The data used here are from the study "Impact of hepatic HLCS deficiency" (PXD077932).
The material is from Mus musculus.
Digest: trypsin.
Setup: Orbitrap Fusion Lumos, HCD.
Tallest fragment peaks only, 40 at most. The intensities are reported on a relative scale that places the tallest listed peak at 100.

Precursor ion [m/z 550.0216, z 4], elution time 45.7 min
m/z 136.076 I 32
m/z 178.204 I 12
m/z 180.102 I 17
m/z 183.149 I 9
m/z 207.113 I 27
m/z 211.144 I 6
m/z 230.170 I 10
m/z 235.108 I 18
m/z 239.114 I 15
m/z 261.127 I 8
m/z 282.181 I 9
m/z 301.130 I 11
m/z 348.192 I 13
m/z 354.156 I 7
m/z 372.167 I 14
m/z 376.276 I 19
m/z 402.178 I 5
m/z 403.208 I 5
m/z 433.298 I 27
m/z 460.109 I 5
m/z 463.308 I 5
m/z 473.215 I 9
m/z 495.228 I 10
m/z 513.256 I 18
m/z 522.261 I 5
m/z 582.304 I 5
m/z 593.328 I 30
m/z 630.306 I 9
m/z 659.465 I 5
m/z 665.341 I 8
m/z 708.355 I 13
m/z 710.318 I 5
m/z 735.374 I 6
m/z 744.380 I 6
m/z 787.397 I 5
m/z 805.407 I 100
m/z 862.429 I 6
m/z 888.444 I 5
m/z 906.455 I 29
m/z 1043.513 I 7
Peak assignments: 376.276 = y1 +K(tmt) | 433.298 = y2 +G | 593.328 = y3 +C(cam) | 708.355 = y4 +D | 805.407 = y5 +P | 403.208 = y5^2 | 906.455 = y6 +T | 1043.513 = y7 +H | 522.261 = y7^2 | 744.380 = y11^2 | 235.108 = b2 +AY | 348.192 = b3 +L | 495.228 = b4 +M(ox) | 710.318 = b6 +SQ | 787.397 = y5-H2O | 888.444 = y6-H2O | 513.256 = y7-H2O^2 | 630.306 = y9-H2O^2 | 735.374 = y11-H2O^2 | 207.113 = a2 | 183.149 = int. PL-CO | 211.144 = int. PL | 239.114 = int. HT | 261.127 = int. LM(ox) | 282.181 = int. PLA | 301.130 = int. YH | 372.167 = int. AYH | 402.178 = int. YHT | 473.215 = int. AYHT | 582.304 = int. PLAYH | 136.076 = Imm-Y | 230.170 = tag ion
Top candidate: AYLM(ox)SQPLAYHTPDC(cam)GK(tmt) [0.99]
Modifications: oxidation on M4, carbamidomethylation on C15 and a TMT 6/10/11-plex tag on K17
Monoisotopic mass: 2196.0547 Da
Share of listed intensity explained: 88%
Backbone bonds with an ion: 11 of 16
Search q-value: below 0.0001
Protein: Betaine--homocysteine S-methyltransferase 1 (Bhmt, O35490)
Residues: 242-258
Measured neutral mass: 2196.057 Da
Stretches of unproven order: A1-Y2, S5-Q6, P7-Y10